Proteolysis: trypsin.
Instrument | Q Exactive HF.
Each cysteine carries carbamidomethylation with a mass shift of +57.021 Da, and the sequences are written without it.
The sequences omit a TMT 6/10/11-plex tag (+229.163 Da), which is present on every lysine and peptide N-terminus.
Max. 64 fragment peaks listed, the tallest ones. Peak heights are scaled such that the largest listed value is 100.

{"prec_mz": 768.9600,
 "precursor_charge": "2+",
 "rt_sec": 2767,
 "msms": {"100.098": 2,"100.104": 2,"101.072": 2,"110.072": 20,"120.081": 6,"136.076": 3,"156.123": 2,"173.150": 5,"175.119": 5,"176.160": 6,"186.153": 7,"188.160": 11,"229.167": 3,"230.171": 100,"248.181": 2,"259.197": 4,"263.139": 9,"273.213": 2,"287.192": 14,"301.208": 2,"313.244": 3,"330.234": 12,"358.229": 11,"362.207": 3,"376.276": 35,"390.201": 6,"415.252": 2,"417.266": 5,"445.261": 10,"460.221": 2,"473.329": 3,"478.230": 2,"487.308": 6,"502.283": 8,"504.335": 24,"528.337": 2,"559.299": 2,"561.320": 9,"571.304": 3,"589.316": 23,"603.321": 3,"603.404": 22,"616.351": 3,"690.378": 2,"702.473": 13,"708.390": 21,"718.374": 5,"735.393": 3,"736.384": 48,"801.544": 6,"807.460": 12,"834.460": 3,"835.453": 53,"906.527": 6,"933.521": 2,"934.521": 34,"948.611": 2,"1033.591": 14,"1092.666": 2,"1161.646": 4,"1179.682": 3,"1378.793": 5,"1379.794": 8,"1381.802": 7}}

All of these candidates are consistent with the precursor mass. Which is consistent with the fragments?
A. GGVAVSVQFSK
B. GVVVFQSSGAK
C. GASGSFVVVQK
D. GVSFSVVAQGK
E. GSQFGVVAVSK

C (GASGSFVVVQK).

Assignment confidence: fairly confident, 90%
Assigned peaks: {"immonium Q": 101.072, "immonium F": 120.081, "intact tag": 230.171, "a_1": 259.197, "b_1": 287.192, "a_2": 330.234, "b_2": 358.229, "y_1": 376.276, "a_3": 417.266, "b_3": 445.261, "y_2-NH3": 487.308, "b_4": 502.283, "y_2": 504.335, "a_5": 561.320, "b_5-H2O": 571.304, "b_5": 589.316, "y_3": 603.404, "y_4": 702.473, "a_6": 708.390, "b_6-H2O": 718.374, "b_6": 736.384, "y_5": 801.544, "a_7": 807.460, "b_7": 835.453, "a_8": 906.527, "b_8": 934.521, "y_6": 948.611, "b_9": 1033.591, "y_8": 1092.666, "b_10": 1161.646}